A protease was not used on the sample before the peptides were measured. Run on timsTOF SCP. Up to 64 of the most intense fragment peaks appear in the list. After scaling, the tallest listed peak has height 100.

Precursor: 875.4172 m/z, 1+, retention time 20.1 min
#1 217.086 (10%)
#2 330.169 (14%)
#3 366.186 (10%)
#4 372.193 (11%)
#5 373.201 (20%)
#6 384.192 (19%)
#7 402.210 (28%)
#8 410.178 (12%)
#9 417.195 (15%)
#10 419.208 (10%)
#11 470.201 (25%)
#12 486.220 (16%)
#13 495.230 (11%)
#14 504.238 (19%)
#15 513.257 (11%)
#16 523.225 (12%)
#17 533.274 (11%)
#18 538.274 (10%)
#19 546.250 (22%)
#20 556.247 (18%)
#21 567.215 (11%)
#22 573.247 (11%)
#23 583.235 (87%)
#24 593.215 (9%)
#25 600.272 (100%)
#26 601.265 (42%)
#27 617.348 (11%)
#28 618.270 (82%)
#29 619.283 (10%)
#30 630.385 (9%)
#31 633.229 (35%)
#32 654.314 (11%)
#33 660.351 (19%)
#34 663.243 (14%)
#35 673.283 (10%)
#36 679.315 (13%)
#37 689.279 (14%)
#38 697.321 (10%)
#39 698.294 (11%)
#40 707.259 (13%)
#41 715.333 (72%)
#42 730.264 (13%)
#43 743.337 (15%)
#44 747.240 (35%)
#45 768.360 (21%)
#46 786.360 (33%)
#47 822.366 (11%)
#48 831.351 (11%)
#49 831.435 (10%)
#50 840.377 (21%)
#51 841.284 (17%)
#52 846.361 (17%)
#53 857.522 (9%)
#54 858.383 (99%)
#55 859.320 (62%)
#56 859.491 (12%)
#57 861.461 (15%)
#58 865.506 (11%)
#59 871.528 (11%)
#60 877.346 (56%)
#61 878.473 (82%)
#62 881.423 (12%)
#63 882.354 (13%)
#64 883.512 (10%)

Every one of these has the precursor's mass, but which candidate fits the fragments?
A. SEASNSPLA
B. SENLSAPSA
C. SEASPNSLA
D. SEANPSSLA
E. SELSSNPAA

Answer: E, SELSSNPAA.

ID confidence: 0.85
Also possible: TLDSSNPAA (0.15)
Peak identities (top candidate): {"217.086": "b2+", "330.169": "b3+", "372.193": "y4+", "417.195": "b4+", "486.220": "b5-H2O+", "504.238": "b5+", "546.250": "y6+", "600.272": "b6-H2O+", "601.265": "b6-NH3+", "618.270": "b6+", "619.283": "b6+ isotope", "697.321": "b7-H2O+", "698.294": "b7-NH3+", "715.333": "b7+", "768.360": "b8-H2O+", "786.360": "b8+", "858.383": "prec-NH3+"}